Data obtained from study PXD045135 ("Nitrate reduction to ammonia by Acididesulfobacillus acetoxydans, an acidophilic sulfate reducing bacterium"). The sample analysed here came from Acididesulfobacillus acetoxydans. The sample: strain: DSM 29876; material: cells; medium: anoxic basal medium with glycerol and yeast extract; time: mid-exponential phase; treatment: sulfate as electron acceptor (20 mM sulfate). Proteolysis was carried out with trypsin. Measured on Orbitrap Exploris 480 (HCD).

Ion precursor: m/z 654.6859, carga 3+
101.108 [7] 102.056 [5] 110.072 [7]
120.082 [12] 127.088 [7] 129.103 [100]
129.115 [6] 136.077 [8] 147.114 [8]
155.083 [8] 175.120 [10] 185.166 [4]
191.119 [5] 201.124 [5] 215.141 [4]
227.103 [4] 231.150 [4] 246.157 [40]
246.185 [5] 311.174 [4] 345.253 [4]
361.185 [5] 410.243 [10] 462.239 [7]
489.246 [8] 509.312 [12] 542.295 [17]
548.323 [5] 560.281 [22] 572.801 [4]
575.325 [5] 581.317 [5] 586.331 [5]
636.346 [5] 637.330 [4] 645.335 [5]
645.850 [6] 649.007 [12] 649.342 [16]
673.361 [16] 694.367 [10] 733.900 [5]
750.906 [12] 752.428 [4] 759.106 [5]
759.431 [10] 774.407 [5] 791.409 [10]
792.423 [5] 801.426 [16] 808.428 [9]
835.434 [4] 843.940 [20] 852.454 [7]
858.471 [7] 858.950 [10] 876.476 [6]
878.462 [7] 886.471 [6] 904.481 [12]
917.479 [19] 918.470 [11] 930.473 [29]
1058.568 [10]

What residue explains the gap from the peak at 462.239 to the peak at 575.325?
The gap comes to 113.086. The residue that fits is leucine or isoleucine (L/I), residue mass 113.084.

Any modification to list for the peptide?
Nope.

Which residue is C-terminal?
Arginine, i.e. R.

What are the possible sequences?
KFADISELKEQLAQDAR
Confidence: secure, 99%

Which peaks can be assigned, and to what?
y1: 175.120
y2: 246.157
y3: 361.185
y4: 489.246
y5: 560.281
y6: 673.361
y7: 801.426
y8: 930.473
y9: 1058.568
y10^2: 586.331
y12^2: 694.367
y13^2: 750.906
y14^2: 808.428
y15^2: 843.940
y16^2: 917.479
b4: 462.239
b5: 575.325
b7: 791.409
b8: 904.481
b10^2: 581.317
b11^2: 645.335
b15^2: 858.950
y15-NH3^2: 835.434
b8-H2O: 886.471
b10-NH3^2: 572.801
b11-H2O^2: 636.346
b14-H2O^2: 792.423
a1: 101.108
parent-NH3^3: 649.007
IS internal: 201.124
immonium E: 102.056
immonium F: 120.082
immonium R: 129.115
parent-NH3^3 iso1: 649.342

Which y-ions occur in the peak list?
y1, y2, y3, y4, y5, y6, y7, y8, y9, y10, y12, y13, y14, y15 and y16.